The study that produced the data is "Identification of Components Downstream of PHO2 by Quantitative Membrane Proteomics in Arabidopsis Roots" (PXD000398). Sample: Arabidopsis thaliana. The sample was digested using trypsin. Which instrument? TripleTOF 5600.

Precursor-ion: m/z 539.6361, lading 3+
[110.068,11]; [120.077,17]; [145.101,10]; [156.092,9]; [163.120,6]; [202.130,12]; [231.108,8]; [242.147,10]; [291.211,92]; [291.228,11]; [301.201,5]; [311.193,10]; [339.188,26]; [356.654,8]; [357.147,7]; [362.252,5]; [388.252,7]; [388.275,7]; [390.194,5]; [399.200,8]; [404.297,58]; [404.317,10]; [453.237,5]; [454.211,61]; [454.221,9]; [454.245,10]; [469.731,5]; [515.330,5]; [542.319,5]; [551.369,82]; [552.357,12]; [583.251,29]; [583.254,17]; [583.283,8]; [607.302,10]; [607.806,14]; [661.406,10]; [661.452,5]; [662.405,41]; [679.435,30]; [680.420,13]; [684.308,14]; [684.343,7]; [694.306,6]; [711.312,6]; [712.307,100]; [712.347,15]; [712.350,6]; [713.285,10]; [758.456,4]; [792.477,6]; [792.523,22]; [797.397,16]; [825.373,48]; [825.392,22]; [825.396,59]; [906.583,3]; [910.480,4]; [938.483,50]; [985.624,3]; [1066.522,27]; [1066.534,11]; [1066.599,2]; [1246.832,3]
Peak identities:
| m/z | ion |
|---|---|
| 291.211 | y1 +K[+144.1021] |
| 404.297 | y2 +L |
| 551.369 | y3 +F |
| 679.435 | y4 +Q |
| 792.523 | y5 +L |
| 202.130 | b1 +[+144.1021]-G |
| 339.188 | b2 +H |
| 454.221 | b3 +D |
| 583.254 | b4 +E |
| 712.307 | b5 +E |
| 356.654 | b5++ |
| 825.392 | b6 +I |
| 938.483 | b7 +L |
| 469.731 | b7++ |
| 1066.534 | b8 +Q |
| 607.302 | b9++ +F |
| 662.405 | y4-NH3 |
| 388.252 | y5-NH3++ |
| 311.193 | a2 |
| 684.308 | a5 |
| 797.397 | a6 |
| 910.480 | a7 |
| 607.806 | b9++ isotope |
Likeliest peptide: [+144.1021]-GHDEEILQFLK[+144.1021]
Chance of being right: 99%
Molecular formula: C68[13C]6H117N17[15N]2O21; Theoretical neutral mass: 1615.8813 Da; Error: +3.2 ppm; Matched intensity: 57%; Backbone bonds with an ion: 10 of 10; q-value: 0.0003; Precursor neutral mass: 1615.886 Da